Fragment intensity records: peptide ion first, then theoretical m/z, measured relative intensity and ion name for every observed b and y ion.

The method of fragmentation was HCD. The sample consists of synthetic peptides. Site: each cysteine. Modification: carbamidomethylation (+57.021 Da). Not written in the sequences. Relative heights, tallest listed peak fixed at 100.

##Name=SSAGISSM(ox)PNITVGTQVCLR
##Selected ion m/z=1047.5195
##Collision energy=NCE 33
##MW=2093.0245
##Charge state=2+
1260.673/11 = y11
833.430/24 = y7
737.313/15 = b8
503.246/12 = b6
416.214/38 = b5
303.130/100 = b4
288.203/21 = y2
246.108/11 = b3
175.119/58 = y1
175.071/12 = b2

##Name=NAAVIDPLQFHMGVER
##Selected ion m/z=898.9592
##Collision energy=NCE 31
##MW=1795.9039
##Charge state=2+
1611.831/1 = y14
1540.794/4 = y13
1493.757/1 = b14
1441.726/6 = y12
1328.642/7 = y11
1213.615/39 = y10
1116.562/4 = y9
1003.478/5 = y8
875.419/10 = y7
806.419/1 = y14^2
770.901/3 = y13^2
728.351/12 = y6
669.337/1 = b12^2
664.824/1 = y11^2
607.311/13 = y10^2
591.292/11 = y5
584.304/5 = b6
469.277/3 = b5
460.251/9 = y4
403.230/1 = y3
356.193/35 = b4
304.162/5 = y2
257.124/100 = b3
186.087/48 = b2
175.119/21 = y1

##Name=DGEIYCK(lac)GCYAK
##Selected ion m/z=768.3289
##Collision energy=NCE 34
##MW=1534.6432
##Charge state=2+
598.265/10 = y5
415.182/13 = b4
381.213/11 = y3
302.098/100 = b3
218.150/17 = y2
173.056/35 = b2
147.113/18 = y1

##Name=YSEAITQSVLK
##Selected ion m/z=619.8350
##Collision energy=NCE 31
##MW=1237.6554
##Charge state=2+
1092.557/5 = b10
1075.599/28 = y10
988.567/32 = y9
859.525/33 = y8
788.488/36 = y7
675.404/51 = y6
574.356/5 = y5
564.266/3 = b5
538.303/4 = y10^2
451.182/11 = b4
430.266/1 = y8^2
394.747/2 = y7^2
380.145/12 = b3
359.265/6 = y3
338.205/2 = y6^2
260.197/19 = y2
251.103/100 = b2
147.113/34 = y1

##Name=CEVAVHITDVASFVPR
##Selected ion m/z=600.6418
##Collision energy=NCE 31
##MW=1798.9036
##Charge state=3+
1241.664/5 = y11
1104.605/6 = y10
1025.472/9 = b9
991.521/39 = y9
890.473/2 = y8
813.403/4 = b15^2
809.397/9 = b7
775.446/8 = y7
764.877/4 = b14^2
755.922/13 = y14^2
706.388/6 = y13^2
696.313/8 = b6
676.378/39 = y6
670.870/2 = y12^2
621.336/4 = y11^2
605.341/46 = y5
559.254/24 = b5
518.309/21 = y4
513.240/45 = b9^2
460.186/6 = b4
455.726/3 = b8^2
405.202/6 = b7^2
388.227/2 = y7^2
371.240/31 = y3
348.660/18 = b6^2
303.174/13 = y5^2
290.081/61 = b2
272.172/69 = y2
175.119/100 = y1

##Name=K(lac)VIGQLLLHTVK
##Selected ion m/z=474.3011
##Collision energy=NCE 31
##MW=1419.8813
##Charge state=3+
1008.620/29 = y9
824.524/20 = b7
823.540/48 = y7
711.440/54 = b6
710.456/83 = y6
610.890/6 = y11^2
598.356/71 = b5
597.372/89 = y5
588.361/2 = b10^2
561.356/45 = y10^2
504.814/27 = y9^2
484.288/58 = y4
470.297/17 = b4
413.276/65 = b3
356.224/7 = b6^2
355.732/5 = y6^2
347.229/84 = y3
300.192/100 = b2
299.682/3 = b5^2
246.181/17 = y2
242.648/14 = y4^2
207.142/6 = b3^2
147.113/93 = y1

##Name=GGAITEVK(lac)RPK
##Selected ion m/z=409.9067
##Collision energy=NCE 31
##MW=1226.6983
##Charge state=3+
929.541/16 = y7
828.494/19 = y6
699.451/19 = y5
600.383/21 = y4
585.846/4 = y10^2
557.335/16 = y9^2
529.262/1 = b6
521.816/53 = y8^2
465.274/100 = y7^2
414.751/7 = y6^2
400.267/7 = y3
400.219/1 = b5
350.229/10 = y5^2
300.695/1 = y4^2
244.166/8 = y2
186.087/18 = b3
147.113/33 = y1
115.050/26 = b2

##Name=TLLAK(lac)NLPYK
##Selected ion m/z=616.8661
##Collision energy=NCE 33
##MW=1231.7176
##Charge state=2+
1131.677/2 = y9
1018.593/100 = y8
905.509/99 = y7
834.472/46 = y6
826.503/2 = b7
713.419/2 = b6
634.356/23 = y5
520.313/14 = y4
509.800/13 = y8^2
453.258/3 = y7^2
417.740/3 = y6^2
407.229/93 = y3
399.260/3 = b4
357.213/5 = b6^2
328.223/12 = b3
310.176/11 = y2
215.139/89 = b2
147.113/23 = y1

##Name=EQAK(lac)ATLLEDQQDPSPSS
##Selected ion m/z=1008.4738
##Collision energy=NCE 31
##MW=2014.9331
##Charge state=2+
1886.898/1 = y17
1726.813/2 = b15
1639.781/1 = b14
1542.728/1 = b13
1487.686/1 = y14
1427.701/1 = b12
1416.649/1 = y13
1315.601/3 = y12
1299.643/2 = b11
1202.517/2 = y11
1171.584/1 = b10
1089.433/2 = y10
1056.557/4 = b9
927.515/7 = b8
912.437/1 = b16^2
845.364/2 = y8
844.405/2 = y15^2
814.430/9 = b7
717.305/4 = y7
701.346/6 = b6
600.299/9 = b5
589.246/17 = y6
529.262/7 = b4
474.219/52 = y5
377.167/13 = y4
329.146/7 = b3
290.135/100 = y3
258.108/2 = b2
193.082/5 = y2
106.050/1 = y1